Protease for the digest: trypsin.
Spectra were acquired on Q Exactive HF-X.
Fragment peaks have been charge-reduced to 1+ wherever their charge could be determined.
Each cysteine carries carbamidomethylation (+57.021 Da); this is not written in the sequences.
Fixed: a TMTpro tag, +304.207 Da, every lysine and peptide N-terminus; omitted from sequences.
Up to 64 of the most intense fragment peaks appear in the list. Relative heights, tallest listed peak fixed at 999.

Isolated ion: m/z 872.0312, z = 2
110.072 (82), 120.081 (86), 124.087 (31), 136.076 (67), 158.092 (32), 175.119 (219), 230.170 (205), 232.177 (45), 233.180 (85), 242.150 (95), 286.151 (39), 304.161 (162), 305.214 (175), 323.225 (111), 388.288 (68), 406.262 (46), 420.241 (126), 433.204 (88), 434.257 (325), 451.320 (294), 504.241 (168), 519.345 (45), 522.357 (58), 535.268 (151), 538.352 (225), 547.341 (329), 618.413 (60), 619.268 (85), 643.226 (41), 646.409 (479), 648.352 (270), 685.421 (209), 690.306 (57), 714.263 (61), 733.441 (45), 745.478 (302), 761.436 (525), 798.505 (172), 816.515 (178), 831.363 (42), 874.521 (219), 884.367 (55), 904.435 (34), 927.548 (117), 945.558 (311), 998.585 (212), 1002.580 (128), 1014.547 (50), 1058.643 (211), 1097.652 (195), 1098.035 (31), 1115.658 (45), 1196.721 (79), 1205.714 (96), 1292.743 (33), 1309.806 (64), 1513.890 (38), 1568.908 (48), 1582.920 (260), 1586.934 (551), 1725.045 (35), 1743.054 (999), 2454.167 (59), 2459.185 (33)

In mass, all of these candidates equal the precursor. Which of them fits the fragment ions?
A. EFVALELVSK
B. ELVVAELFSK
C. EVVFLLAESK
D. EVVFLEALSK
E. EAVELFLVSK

B, namely ELVVAELFSK. The matched b and y ions number 6 for A, 18 for B, 6 for C, 6 for D and 6 for E.

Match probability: 99%
What each peak is:
1743.054,precursor
646.409,b(3)
547.341,b(2)
434.257,b(1)
945.558,b(6)
745.478,b(4)
451.320,y(1)
538.352,y(2)
998.585,y(6)
1058.643,b(7)
685.421,y(3)
1097.652,y(7)
816.515,b(5)
305.214,cleaved tag
798.505,y(4)
927.548,y(5)
1205.714,b(8)
120.081,F immonium
1196.721,y(8)
1309.806,y(9)
618.413,a(3)
406.262,a(1)
519.345,a(2)
1292.743,b(9)